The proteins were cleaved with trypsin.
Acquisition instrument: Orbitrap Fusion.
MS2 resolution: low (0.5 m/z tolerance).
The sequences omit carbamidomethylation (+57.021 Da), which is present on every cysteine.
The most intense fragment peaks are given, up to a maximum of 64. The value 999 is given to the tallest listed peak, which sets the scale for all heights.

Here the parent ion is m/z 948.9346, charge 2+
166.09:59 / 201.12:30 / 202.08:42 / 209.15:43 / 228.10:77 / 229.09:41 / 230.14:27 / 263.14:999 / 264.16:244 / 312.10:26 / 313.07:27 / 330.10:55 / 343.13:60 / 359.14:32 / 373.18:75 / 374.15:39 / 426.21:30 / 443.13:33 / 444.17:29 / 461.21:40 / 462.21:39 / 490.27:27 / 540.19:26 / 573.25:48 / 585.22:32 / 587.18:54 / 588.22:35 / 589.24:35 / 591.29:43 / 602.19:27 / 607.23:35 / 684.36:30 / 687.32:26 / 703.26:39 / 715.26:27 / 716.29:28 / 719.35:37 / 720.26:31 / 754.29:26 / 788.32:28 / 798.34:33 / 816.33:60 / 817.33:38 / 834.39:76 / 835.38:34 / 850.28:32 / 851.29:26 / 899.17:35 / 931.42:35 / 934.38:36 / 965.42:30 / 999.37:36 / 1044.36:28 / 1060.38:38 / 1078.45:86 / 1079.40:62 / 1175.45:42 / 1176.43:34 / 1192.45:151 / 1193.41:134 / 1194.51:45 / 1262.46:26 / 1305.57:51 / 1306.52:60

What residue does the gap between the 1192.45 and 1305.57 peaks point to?
Observed 113.12, residue mass 113.08, matched to leucine or isoleucine (L/I).

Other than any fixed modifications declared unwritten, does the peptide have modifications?
No, there is none to report.

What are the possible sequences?
* GGLDFTKDDENINSQPF	99%

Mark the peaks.
mz,ion
166.09,y1 +F
263.14,y2 +P
1306.52,y11
228.10,b3 +GGL
343.13,b4 +D
490.27,b5 +F
591.29,b6 +T
719.35,b7 +K
834.39,b8 +D
1078.45,b10 +DE
1192.45,b11 +N
1305.57,b12 +I
373.18,y3-H2O
461.21,y4-NH3
687.32,y6-H2O
573.25,b6-H2O
816.33,b8-H2O
1060.38,b10-H2O
1175.45,b11-NH3
1079.40,b10 13C
1176.43,b11-NH3 13C
1193.41,b11 13C

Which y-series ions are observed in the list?
y1, y2 and y11.